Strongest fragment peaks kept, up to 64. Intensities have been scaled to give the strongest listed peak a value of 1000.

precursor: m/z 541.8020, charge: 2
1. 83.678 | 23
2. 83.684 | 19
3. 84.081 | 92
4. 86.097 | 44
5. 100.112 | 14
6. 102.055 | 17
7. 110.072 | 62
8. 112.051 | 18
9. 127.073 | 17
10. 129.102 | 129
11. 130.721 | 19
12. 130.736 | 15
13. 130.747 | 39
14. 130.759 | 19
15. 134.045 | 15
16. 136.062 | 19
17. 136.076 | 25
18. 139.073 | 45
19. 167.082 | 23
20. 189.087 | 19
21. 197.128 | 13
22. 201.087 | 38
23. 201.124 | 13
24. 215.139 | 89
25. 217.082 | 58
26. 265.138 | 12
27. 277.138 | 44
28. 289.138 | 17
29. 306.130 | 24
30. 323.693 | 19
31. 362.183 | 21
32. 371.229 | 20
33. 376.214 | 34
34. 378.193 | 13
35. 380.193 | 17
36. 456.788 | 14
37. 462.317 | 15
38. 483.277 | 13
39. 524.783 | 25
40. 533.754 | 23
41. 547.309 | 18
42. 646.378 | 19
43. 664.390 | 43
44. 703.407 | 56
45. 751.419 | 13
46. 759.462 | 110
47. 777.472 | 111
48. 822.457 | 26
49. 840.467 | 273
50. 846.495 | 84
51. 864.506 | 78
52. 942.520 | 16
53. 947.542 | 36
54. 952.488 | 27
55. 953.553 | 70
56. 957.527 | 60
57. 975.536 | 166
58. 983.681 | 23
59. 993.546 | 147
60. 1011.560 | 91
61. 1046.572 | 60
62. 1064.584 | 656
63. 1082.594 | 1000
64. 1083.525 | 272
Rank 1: EIHRKLSEA (confident)
Modifications: none; Theoretical neutral mass: 1081.5880 Da; Share of listed intensity explained: 56%; Backbone bonds with an ion: 8 of 8; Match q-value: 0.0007; From protein: COP9 signalosome complex subunit 1 (GPS1, Q13098); Position in protein: 93-101; Organism: Homo sapiens; Neutral mass: 1081.589 Da; Residues whose order the peaks leave open: none
Identified fragments:
y3 306.130
y5 547.309
y6 703.407
y7 840.467
y8 953.553
b3 380.193
b5 664.390
b6 777.472
b7 864.506
b8 993.546
y2-H2O 201.087
y7-H2O 822.457
b3-H2O 362.183
b5-H2O 646.378
b5-H2O++ 323.693
b6-H2O 759.462
b7-H2O 846.495
b8-H2O 975.536
a1 102.055
a2 215.139
precursor 1082.594
Imm-K-NH3 84.081
Imm-L/I 86.097
Imm-H 110.072

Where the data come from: This sample is of Homo sapiens origin. The peptides were not produced by a protease digestion step. Spectrometer: orbitrap.